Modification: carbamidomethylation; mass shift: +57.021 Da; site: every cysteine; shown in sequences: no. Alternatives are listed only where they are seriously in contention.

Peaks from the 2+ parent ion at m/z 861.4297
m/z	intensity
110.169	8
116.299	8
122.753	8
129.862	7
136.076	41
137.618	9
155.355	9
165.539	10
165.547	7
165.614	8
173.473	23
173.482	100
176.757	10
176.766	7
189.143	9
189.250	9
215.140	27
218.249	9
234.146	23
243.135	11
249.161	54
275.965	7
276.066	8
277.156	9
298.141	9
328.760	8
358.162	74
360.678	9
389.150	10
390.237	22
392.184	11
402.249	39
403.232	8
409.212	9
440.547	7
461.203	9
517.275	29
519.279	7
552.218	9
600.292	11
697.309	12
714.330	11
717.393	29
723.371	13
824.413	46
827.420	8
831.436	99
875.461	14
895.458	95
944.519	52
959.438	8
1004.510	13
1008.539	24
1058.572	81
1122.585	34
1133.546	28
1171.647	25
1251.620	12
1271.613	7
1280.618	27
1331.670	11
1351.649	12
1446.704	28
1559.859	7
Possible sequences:
#1 LEDLENIATGFEGVSK (99%)
Modified residues: none
Formula: C75H120N18O28
Calculated mass: 1720.8519 Da
Precursor error: -4.1 ppm
Share of listed intensity explained: 31%
Bonds covered: 11 of 15
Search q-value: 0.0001
Protein match: Ribonuclease Y (rny, Q728D2)
Protein positions: 444-459
Organism: Nitratidesulfovibrio vulgaris
Precursor neutral mass: 1720.845 Da
Residues the ladder does not order: L1-E2, G10-F11, G13-V14, S15-K16
Peak assignments: a2 at 215.140, y2 at 234.146, b2 at 243.135, b3 at 358.162, y4 at 390.237, y5 at 519.279, b5 at 600.292, b6-17 at 697.309, b6 at 714.330, y7 at 723.371, y8 at 824.413, b7 at 827.420, y9 at 895.458, y10 at 1008.539, y11 at 1122.585, y12 at 1251.620
Another precursor seems to contribute: YLDCLNINSIDLNR/2 at m/z 861.93, with b2 at 277.156, b3 at 392.184, y3 at 402.249, y4 at 517.275, b4 at 552.218, y6 at 717.393, y7 at 831.436, y8 at 944.519, y10 at 1171.647, y11 at 1331.670, y12 at 1446.704

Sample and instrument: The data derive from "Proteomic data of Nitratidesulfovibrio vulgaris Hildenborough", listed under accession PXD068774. The biological source of the sample is Nitratidesulfovibrio vulgaris str. Hildenborough. Experimental condition: strain: Hildenborough DSM 644; material: whole cell pellet; treatment: no sulfamethoxazole; dose: 0 µM; medium: hydrogen, acetate, sulfate; time: day 31, late stationary phase; extract: tryptic digest of crude extract. The enzyme used for digestion was trypsin. Instrument used: Orbitrap Fusion. Fragmentation used: HCD.